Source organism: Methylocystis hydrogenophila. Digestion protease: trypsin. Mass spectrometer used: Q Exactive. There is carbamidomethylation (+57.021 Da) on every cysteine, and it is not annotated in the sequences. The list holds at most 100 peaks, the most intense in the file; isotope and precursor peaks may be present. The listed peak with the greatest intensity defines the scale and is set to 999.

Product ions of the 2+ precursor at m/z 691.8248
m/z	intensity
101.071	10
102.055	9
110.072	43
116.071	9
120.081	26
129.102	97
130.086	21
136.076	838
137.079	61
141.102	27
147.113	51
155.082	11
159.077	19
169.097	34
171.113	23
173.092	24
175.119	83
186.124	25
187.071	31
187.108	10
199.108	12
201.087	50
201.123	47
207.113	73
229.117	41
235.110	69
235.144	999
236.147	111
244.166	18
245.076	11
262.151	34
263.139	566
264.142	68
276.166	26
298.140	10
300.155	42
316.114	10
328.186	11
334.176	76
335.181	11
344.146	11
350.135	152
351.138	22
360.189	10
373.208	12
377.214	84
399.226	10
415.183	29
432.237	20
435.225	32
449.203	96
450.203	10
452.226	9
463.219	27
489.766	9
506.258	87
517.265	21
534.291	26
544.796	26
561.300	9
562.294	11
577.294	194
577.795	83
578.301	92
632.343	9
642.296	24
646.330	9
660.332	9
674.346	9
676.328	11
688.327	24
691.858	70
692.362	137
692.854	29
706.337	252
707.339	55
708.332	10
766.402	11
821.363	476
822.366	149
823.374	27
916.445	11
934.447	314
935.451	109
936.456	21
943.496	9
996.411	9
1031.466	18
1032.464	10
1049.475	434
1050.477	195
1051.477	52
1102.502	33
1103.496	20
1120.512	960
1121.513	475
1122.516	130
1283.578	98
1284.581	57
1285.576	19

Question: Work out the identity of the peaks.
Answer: 175.119 [y1], 276.166 [y2], 377.214 [y3], 506.258 [y4], 577.294 [y5], 706.337 [y6], 821.363 [y7], 934.447 [y8], 1049.475 [y9], 1120.512 [y10], 1283.578 [y11], 642.296 [y11++], 263.139 [b2], 334.176 [b3], 449.203 [b4], 360.189 [y3-NH3], 688.327 [y6-H2O], 916.445 [y8-H2O], 1031.466 [y9-H2O], 1102.502 [y10-H2O], 235.144 [a2], 159.077 [AD-CO internal], 173.092 [EA-CO internal], 187.071 [AD internal], 201.087 [EA internal], 201.123 [DL-CO internal], 207.113 [YA-CO internal], 229.117 [DL internal], 235.110 [YA internal], 245.076 [DE internal], 300.155 [ADL internal], 316.114 [DEA internal], 344.146 [DLD internal], 350.135 [YAD internal], 415.183 [ADLD internal], 463.219 [YADL internal], 102.055 [E immonium], 136.076 [Y immonium], 137.079 [Y immonium 13C], 236.147 [a2 13C], 264.142 [b2 13C], 335.181 [b3 13C], 351.138 [YAD internal 13C], 450.203 [b4 13C], 578.301 [y5 13C], 707.339 [y6 13C], 822.366 [y7 13C], 823.374 [y7 13C2], 935.451 [y8 13C], 936.456 [y8 13C2], 1032.464 [y9-H2O 13C], 1050.477 [y9 13C], 1051.477 [y9 13C2], 1103.496 [y10-H2O 13C], 1121.513 [y10 13C], 1122.516 [y10 13C2], 1284.581 [y11 13C], 1285.576 [y11 13C2]

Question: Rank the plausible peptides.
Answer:
* VYADLDEAETTR (prob. 0.99)

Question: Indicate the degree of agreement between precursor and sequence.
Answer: From the calculated m/z, 691.8253, an error of -0.8 ppm follows.

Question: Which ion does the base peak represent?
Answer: The peak at m/z 235.144 is the ion a2, which here means the first 2 residues (VY), charge 1+, minus CO.

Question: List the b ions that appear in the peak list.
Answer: b2, b3 and b4.